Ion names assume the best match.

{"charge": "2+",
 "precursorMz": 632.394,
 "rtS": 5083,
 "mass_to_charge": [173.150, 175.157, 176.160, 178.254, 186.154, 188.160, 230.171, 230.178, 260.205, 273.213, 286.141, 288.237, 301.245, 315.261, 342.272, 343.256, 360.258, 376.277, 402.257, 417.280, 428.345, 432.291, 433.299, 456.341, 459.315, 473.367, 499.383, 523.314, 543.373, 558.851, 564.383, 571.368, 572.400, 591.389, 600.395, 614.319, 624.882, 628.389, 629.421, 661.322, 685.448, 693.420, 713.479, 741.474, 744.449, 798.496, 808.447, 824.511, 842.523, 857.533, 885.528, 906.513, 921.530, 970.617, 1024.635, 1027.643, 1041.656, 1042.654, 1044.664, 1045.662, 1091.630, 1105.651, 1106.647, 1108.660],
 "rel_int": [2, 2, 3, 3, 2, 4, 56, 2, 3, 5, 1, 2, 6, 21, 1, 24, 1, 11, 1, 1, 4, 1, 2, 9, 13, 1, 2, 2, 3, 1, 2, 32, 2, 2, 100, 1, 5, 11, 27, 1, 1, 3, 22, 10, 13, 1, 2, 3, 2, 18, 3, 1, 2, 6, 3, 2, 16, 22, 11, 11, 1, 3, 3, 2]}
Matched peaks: y1+ +K(+229.16) 376.277, y2+ +M(+15.99) 523.314, y4+ +GI 693.420, y5+ +D 808.447, y6+ +I 921.530, b1+ +(+229.16)-I 343.256, b2+ +I 456.341, b3+ +D 571.368, b4+ +G 628.389, b5+ +I 741.474, y2-CH4SO+ 459.315, y3-CH4SO+ 572.400, y4-CH4SO+ 629.421, y5-CH4SO+ 744.449, y6-CH4SO+ 857.533, b6-CH4SO+ 824.511, a1+ 315.261, a2+ 428.345, a3+ 543.373, a4+ 600.395, a5+ 713.479, internal IDG 286.141, intact tag 230.171
Proposed sequence: (+229.16)-IIDGIM(+15.99)K(+229.16)
Probability: 0.99
Lower-ranked matches: -
Neutral mass: 1262.773 Da

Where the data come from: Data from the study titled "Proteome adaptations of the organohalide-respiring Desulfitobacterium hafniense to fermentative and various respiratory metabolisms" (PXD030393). The material is from Desulfitobacterium hafniense DCB-2. Recorded for this sample: strain: DCB-2; material: cells; extract: OFF-Gel peptide fraction; fraction: 06. Proteolytic enzyme: trypsin. These are HCD spectra acquired on Orbitrap Fusion Lumos.